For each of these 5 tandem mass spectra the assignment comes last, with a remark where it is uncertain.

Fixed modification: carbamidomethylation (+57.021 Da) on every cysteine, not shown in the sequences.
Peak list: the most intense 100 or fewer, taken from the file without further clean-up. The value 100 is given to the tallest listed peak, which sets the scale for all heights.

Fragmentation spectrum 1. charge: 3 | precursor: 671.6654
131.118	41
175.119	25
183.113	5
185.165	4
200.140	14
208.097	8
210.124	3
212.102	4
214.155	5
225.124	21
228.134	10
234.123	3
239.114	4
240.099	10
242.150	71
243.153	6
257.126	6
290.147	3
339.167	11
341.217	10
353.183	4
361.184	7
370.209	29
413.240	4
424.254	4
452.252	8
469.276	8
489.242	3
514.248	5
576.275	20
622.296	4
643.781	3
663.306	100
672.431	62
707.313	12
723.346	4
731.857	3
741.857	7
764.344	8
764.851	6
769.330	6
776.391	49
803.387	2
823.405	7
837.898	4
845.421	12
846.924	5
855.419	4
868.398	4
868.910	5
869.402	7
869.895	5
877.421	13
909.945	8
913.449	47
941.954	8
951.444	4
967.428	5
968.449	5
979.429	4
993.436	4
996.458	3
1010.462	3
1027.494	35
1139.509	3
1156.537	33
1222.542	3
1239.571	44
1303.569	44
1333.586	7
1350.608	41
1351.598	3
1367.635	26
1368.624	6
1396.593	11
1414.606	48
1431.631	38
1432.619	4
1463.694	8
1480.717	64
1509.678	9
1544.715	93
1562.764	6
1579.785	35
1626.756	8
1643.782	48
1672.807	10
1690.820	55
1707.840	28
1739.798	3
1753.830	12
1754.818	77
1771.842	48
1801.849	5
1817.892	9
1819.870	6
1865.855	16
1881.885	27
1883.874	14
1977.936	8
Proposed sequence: LQQVLQM(+15.99)ENHISSQADR (high)
Peak labels: 175.119 -> y1, 290.147 -> y2, 361.184 -> y3, 489.242 -> y4, 576.275 -> y5, 663.306 -> y6, 776.391 -> y7, 913.449 -> y8, 1027.494 -> y9, 514.248 -> y9^2, 1156.537 -> y10, 1303.569 -> y11, 1431.631 -> y12, 1544.715 -> y13, 1643.782 -> y14, 1771.842 -> y15, 242.150 -> b2, 370.209 -> b3, 469.276 -> b4, 1010.462 -> y9-17, 1139.509 -> y10-17, 1239.571 -> y11-64, 643.781 -> y11-17^2, 1367.635 -> y12-64, 1414.606 -> y12-17, 707.313 -> y12-18^2, 1480.717 -> y13-64, 764.344 -> y13-17^2, 1579.785 -> y14-64, 1626.756 -> y14-17, 1707.840 -> y15-64, 1753.830 -> y15-18, 1754.818 -> y15-17, 877.421 -> y15-18^2, 1881.885 -> y16-18, 225.124 -> b2-17, 353.183 -> b3-17, 452.252 -> b4-17, 214.155 -> a2, 200.140 -> int QV-28, 228.134 -> int QV, 257.126 -> int QQ, 341.217 -> int QVL, 243.153 -> b2 iso1, 764.851 -> y13-17^2 iso1

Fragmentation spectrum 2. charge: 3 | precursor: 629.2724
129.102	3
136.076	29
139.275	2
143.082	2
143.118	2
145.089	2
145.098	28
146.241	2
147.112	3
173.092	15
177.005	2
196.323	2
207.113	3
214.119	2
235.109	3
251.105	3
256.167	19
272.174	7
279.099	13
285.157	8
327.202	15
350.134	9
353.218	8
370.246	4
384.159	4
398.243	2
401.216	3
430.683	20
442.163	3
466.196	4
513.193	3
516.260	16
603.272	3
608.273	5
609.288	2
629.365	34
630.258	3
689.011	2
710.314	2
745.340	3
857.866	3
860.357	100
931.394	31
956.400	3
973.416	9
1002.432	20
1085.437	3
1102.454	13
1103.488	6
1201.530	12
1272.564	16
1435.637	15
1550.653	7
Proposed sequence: TAYDYAVENNHTECAK (high)
Peak labels: 147.112 -> y1, 608.273 -> y5, 745.340 -> y6, 973.416 -> y8, 1102.454 -> y9, 1201.530 -> y10, 1272.564 -> y11, 1435.637 -> y12, 1550.653 -> y13, 173.092 -> b2, 129.102 -> y1-18, 956.400 -> y8-17, 1085.437 -> y9-17, 145.098 -> a2, 350.134 -> int AYD, 442.163 -> int YDY, 136.076 -> immonium Y

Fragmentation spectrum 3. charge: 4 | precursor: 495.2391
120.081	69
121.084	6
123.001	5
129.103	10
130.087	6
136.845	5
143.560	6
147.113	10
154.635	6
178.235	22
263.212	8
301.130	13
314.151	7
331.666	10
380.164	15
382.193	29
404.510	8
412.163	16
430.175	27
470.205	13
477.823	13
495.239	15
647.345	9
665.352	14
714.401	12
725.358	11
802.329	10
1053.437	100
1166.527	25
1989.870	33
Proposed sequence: HYEVSDAHNLFEEFIK (high)
Peak labels: 147.113 -> y1, 665.352 -> y5, 725.358 -> y12^2, 301.130 -> b2, 430.175 -> b3, 802.329 -> b7, 470.205 -> b8^2, 1053.437 -> b9, 1166.527 -> b10, 129.103 -> y1-18, 130.087 -> y1-17, 647.345 -> y5-18, 412.163 -> b3-18, 495.239 -> parent^4, 120.081 -> immonium F, 121.084 -> immonium F iso1

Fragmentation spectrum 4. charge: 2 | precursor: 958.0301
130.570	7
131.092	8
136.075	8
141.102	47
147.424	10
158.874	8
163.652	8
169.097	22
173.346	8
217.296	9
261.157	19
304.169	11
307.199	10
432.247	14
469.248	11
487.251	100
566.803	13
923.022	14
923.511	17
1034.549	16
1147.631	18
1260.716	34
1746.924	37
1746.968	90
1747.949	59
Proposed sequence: APPPGPTLSEIAAILPENK (low)
Peak labels: 261.157 -> y2, 487.251 -> y4, 1746.968 -> y17, 169.097 -> b2, 469.248 -> y4-18, 141.102 -> a2

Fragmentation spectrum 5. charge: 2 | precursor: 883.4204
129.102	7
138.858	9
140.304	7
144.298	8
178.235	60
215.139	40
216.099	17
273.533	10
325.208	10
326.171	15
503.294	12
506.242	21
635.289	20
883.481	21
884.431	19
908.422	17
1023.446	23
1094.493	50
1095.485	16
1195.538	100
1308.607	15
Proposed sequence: ELTNLTADSSVETEEK (fairly high)
Peak labels: 506.242 -> y4, 635.289 -> y5, 908.422 -> y8, 1023.446 -> y9, 1094.493 -> y10, 1195.538 -> y11, 1308.607 -> y12, 129.102 -> y1-18, 326.171 -> b3-18, 215.139 -> a2, 216.099 -> int TN

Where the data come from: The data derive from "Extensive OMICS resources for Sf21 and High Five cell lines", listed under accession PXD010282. The study covers Spodoptera frugiperda and Trichoplusia ni. The protease here was trypsin. Fragment peaks have been charge-reduced to 1+ wherever their charge could be determined.